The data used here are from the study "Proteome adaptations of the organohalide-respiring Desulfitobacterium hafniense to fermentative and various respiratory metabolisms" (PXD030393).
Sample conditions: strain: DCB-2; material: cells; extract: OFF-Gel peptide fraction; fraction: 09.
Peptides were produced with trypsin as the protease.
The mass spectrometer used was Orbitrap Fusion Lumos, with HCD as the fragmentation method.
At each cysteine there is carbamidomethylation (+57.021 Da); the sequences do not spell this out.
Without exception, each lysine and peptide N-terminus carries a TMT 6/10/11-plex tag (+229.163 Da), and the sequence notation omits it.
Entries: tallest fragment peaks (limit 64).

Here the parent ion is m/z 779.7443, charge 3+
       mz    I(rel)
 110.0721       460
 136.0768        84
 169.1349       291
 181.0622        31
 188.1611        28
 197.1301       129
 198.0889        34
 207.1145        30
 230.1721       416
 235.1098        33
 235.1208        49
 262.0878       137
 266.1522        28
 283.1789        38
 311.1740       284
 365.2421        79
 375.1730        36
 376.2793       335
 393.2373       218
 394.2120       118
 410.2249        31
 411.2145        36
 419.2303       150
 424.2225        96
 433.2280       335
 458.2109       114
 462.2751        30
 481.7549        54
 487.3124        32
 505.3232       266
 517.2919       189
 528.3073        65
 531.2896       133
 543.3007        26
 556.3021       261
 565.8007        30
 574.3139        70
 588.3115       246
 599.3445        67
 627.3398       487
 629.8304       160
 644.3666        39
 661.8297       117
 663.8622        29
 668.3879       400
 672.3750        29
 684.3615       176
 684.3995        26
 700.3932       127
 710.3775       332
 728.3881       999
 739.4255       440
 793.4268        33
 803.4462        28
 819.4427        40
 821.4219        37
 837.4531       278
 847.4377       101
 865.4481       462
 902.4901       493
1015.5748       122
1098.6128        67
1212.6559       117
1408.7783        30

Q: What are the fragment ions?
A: 728.3881 (b4) | 902.4901 (y5) | 627.3398 (b3) | 865.4481 (b5) | 110.0721 (Imm-H) | 739.4255 (y4) | 230.1721 (whole tag) | 668.3879 (y3) | 376.2793 (y1) | 433.2280 (b5++) | 710.3775 (b4-H2O) | 169.1349 (int PV-CO) | 311.1740 (int PVN) | 837.4531 (a5) | 505.3232 (y2) | 556.3021 (b2) | 588.3115 (b8++) | 393.2373 (b1) | 629.8304 (y8-H2O++) | 262.0878 (int NM(ox)) | 531.2896 (b7++) | 197.1301 (int PV) | 700.3932 (a4) | 1015.5748 (y6) | 661.8297 (b9++) | 1212.6559 (y8-CH4SO) | 458.2109 (int PVNM(ox)) | 847.4377 (b5-H2O) | 424.2225 (b5-H2O++) | 136.0768 (Imm-Y) | 365.2421 (a1) | 599.3445 (a3) | 1098.6128 (y7-CH4SO) | 528.3073 (a2) | 481.7549 (b6++) | 235.1208 (int HP) | 375.1730 (int NM(ox)I) | 235.1098 (int YA) | 487.3124 (y2-H2O) | 207.1145 (int YA-CO) | 1408.7783 (y10-CH4SO)

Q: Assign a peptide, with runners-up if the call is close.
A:
* YYATHPVNM(ox)IYAYEK (secure, 99%)

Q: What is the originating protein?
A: Alanine--glyoxylate transaminase (Dhaf_4850, B8G0A9), residues 243 to 257.

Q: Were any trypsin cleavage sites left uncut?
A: Zero missed sites.

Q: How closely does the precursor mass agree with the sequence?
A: Expected m/z 779.7378; deviation +8.3 ppm.